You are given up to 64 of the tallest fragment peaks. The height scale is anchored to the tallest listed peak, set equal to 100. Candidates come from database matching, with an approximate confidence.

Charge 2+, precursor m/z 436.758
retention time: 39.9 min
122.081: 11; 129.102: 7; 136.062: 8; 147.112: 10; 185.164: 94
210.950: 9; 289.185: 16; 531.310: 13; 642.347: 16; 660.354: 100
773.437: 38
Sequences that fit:
1. VIELEAAK 0.99
Mods: none | Chemical formula: C39H69N9O13 | Theoretical neutral mass: 871.5015 Da | Share of listed intensity explained: 91% | Cleavages seen: 5 of 7 | Protein match: Succinylglutamate desuccinylase/Aspartoacylase catalytic domain-containing protein (VC_2282, Q9KPT0) | Taxon: Vibrio cholerae | Observed mass: 871.501 Da | Order not fixed by the main ion series: L4-E5
Annotated peaks: y1-H2O at 129.102, y1 at 147.112, a2 at 185.164, y3 at 289.185, y5 at 531.310, y6-H2O at 642.347, y6 at 660.354, y7 at 773.437

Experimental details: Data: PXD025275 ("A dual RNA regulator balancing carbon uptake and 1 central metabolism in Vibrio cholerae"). Sample: Vibrio cholerae O1 biovar El Tor str. N16961. Sample conditions: material: cell lysate immunoprecipitate; genotype: wild type with empty vector control; treatment: anti-FLAG pull-down; medium: LB; time: mid-log phase. The digestion used trypsin. Which instrument and fragmentation? Q Exactive Plus and HCD.